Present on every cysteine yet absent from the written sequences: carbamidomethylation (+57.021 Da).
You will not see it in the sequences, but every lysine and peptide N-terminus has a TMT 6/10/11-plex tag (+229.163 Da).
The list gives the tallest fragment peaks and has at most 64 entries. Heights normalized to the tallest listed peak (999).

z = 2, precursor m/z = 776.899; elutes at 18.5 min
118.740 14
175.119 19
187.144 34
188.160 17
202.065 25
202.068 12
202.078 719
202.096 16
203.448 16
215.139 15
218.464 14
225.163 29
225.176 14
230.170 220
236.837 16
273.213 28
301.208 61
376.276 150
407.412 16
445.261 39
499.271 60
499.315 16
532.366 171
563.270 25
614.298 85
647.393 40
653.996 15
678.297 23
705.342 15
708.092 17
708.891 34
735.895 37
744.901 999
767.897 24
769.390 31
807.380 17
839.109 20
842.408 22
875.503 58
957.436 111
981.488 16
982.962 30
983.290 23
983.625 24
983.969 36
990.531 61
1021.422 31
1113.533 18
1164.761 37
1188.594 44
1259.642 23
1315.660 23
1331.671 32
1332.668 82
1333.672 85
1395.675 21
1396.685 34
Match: AM[Oxidation]DDVEDGVK
Match confidence: near certain, 99%
Modified residues: oxidation on M2; Intensity explained: 56%; Backbone bonds with an ion: 6 of 9; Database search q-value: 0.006; Order not shown by the fragments: M2-D3, V5-E6, G8-V9
Annotation: 744.901 precursor-CH4SO++, 230.170 intact tag, 532.366 y3, 376.276 y1, 957.436 b7-CH4SO, 614.298 b4-CH4SO, 990.531 y7, 301.208 b1, 499.271 b3-CH4SO, 875.503 y6, 1188.594 y9-CH4SO, 647.393 y4, 273.213 a1, 563.270 b3, 767.897 precursor-H2O++, 678.297 b4, 842.408 b6-CH4SO, 1113.533 b9-CH4SO

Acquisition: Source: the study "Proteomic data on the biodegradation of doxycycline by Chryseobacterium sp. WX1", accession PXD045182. The sample derives from Chryseobacterium sp. P567. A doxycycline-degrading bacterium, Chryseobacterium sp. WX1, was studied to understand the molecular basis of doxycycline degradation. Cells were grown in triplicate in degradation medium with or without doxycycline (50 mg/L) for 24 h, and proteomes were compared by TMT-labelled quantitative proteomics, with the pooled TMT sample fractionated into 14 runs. Protease for the digest: trypsin. Acquired on Orbitrap Exploris 480 with HCD.